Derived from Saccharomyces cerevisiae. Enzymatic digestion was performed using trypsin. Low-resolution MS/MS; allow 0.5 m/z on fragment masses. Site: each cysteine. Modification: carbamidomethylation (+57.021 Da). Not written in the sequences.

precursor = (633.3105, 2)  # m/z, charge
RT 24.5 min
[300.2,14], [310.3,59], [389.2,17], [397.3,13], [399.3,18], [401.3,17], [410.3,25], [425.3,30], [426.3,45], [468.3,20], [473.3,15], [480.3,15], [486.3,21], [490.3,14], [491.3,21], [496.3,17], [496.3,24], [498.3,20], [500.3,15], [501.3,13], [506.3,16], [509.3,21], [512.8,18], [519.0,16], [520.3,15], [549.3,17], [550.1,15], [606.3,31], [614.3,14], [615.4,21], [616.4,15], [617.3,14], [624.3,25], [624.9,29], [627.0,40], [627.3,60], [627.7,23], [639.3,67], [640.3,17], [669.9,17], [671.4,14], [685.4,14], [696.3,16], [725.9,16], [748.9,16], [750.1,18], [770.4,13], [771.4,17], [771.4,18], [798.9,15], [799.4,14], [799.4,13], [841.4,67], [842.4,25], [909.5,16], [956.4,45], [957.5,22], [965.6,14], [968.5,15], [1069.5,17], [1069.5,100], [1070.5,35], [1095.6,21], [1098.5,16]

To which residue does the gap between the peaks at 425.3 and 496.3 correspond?
Taking the difference yields 71.0, in agreement with alanine (A), residue mass 71.0.

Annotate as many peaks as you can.
y8 1069.5, y4 639.3, y6 841.4, b6 627.3, b3 310.3, y7 956.4, y8 M+1 1070.5, b4 425.3, p-H2O(2+) 624.3, y6 M+1 842.4, b5 496.3, y7 M+1 957.5, y3-NH3 491.3, y4 M+1 640.3, y3-H2O 490.3, a4 397.3, y5 770.4

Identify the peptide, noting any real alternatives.
  PVIDAMMFWR 99%

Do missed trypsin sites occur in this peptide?
No site was missed.

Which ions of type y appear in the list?
y4, y5, y6, y7 and y8.

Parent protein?
Cell morphogenesis protein PAG1 (TAO3, P40468), residues 224 to 233.